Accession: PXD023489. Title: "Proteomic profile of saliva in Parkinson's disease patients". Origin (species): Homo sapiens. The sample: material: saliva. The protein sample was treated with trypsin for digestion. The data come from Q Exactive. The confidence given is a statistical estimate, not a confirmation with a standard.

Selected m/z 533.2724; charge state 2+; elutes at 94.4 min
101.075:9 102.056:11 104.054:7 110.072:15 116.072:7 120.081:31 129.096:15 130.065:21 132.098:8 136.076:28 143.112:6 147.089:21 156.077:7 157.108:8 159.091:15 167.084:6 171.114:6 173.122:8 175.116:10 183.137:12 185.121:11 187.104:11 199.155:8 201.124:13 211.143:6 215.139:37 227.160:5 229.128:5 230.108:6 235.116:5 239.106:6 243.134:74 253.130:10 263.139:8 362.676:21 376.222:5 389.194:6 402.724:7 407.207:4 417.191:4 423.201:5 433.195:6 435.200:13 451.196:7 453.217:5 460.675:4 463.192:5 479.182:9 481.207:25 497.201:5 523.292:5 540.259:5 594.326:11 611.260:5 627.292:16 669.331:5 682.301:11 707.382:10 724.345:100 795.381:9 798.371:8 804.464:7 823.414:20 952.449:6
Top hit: LEVPSSMFR - 0.99
Calculated mass: 1064.5325 Da; Precursor mass error: -2.1 ppm; Matched intensity: 43%; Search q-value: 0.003; Precursor neutral mass: 1064.530 Da; Cleavage: one end was not made by the enzyme
What each peak is:
E immonium	102.056
M immonium	104.054
F immonium	120.081
y1-H2O	157.108
y1	175.116
a2	215.139
b2	243.134
y6(2+)	362.676
y4	540.259
y5	627.292
y6	724.345
y7	823.414
y8	952.449